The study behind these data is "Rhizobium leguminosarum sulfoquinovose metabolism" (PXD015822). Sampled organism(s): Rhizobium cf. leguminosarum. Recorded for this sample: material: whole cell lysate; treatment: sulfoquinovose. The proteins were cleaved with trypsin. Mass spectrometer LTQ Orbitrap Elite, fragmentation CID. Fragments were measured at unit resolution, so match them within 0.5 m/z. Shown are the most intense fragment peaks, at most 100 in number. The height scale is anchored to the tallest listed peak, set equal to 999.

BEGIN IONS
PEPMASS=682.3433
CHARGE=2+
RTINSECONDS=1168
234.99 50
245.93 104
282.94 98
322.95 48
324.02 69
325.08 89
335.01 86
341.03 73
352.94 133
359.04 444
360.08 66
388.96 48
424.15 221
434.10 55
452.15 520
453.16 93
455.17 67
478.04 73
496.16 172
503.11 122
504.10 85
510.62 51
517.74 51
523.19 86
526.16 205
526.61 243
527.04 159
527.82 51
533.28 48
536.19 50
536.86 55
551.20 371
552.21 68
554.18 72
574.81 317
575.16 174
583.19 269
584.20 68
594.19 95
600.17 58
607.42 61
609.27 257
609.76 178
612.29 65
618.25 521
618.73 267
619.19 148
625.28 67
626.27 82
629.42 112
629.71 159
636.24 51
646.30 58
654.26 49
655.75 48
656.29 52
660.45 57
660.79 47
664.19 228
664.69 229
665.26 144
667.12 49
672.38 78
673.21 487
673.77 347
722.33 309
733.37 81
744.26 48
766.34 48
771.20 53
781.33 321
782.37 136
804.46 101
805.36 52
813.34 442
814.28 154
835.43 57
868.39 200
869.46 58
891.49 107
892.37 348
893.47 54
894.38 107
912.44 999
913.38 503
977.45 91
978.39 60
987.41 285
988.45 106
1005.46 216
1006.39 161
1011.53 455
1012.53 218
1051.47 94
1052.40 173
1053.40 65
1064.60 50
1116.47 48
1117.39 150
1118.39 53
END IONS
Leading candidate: GASHVVMVSHPDK, 0.99
Modifications: none
Formula: C58H94N18O18S
Theoretical neutral mass: 1362.6714 Da
Matched intensity: 59%
Bonds covered: 8 of 12
Observed mass: 1362.672 Da
Assignments: y3 359.04; y4 496.16; y5 583.19; y7 813.34; y8 912.44; y9 1011.53; y10^2 574.81; y11^2 618.25; b4 352.94; b5 452.15; b6 551.20; b8 781.33; b9 868.39; b10 1005.46; y8-H2O 894.38; b4-H2O 335.01; b5-H2O 434.10; b6-H2O 533.28; b10-H2O 987.41; a4 325.08; a5 424.15; a6 523.19; a10 977.45; b12^2 or y11-H2O^2 609.27; b7-H2O or y6-H2O 664.19; p-H2O^2 673.21; y3 13C 360.08; b5 13C 453.16; b6 13C 552.21; y5 13C 584.20; b8 13C 782.37; y7 13C 814.28; b9 13C 869.46; y8 13C 913.38; b10-H2O 13C 988.45; b10 13C 1006.39; y9 13C 1012.53